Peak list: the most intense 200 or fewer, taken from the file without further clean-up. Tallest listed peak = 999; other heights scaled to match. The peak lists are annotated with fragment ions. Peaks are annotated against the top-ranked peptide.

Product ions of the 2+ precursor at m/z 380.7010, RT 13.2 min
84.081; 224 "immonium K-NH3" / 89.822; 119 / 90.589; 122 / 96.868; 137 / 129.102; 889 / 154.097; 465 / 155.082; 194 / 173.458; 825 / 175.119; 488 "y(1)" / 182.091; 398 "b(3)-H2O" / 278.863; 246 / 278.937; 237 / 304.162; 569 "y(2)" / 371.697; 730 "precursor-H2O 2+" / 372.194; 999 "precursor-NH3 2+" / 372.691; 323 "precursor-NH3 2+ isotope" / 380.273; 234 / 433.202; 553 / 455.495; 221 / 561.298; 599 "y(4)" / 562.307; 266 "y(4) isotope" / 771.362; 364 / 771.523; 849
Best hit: AGAEKER
Estimated confidence: very high, 98%
Mods: none; Molecular formula: C30H53N11O12; Calculated monoisotopic mass: 759.3875 Da; Precursor error: -0.1 ppm; Intensity explained: 46%; Cleavages seen: 3 of 6; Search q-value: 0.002; Residues the ladder does not order: A1-A3, E4-K5

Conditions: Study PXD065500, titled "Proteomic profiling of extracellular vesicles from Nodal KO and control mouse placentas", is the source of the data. The biological material was derived from Mus musculus. Sample conditions: material: placental extracellular vesicles; time: embryonic day 10.5; extract: size exclusion chromatography EVs, gel band. Enzymatic digestion was performed using trypsin. Instrument | Orbitrap Fusion.